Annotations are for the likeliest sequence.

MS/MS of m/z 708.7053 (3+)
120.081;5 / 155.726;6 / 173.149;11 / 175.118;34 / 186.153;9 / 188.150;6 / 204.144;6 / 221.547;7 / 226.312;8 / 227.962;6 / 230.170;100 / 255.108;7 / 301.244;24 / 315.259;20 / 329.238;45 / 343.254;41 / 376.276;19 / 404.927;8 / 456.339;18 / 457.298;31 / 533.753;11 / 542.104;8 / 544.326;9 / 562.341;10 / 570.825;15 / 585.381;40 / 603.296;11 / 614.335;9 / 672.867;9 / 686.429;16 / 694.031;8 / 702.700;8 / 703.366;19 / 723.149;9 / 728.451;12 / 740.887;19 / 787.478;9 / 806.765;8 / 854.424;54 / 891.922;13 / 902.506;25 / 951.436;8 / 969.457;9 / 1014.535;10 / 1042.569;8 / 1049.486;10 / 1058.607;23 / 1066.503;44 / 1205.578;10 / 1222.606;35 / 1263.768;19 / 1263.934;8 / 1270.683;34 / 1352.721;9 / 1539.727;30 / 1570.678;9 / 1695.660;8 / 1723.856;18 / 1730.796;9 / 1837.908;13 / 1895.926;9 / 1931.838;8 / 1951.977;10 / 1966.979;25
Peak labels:
y1: 175.12
cleaved tag: 230.17
a1: 315.26
b1: 343.25
b2: 456.34
y9^2: 533.75
b3: 585.38
y10-NH3^2: 603.30
b4: 686.43
prec-H2O^3: 702.70
b11^2: 740.89
b5: 787.48
y7: 854.42
b6: 902.51
y8-H2O: 951.44
y8: 969.46
y9-NH3: 1049.49
b7: 1058.61
y9: 1066.50
y10-NH3: 1205.58
y10: 1222.61
b9: 1270.68
y13: 1539.73
Candidate peptides:
1) [+229.1629]-LLETTDRPDGH[+15.9949]QNNLR (moderate, 75%)
Precursor neutral mass: 2123.094 Da

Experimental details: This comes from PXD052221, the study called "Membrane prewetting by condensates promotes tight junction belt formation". Sample source (organism): Canis lupus familiaris. Time-resolved APEX2 proximity proteomics of ZO-1 in MDCK-II cells after a calcium switch, to follow how tight junction composition changes during belt assembly. Samples are compared with the calcium-depleted state (time zero) using TMT10plex labelling. Sample conditions: strain: MDCK-II. Enzymatic digestion was performed using trypsin. The data come from Orbitrap Fusion Lumos.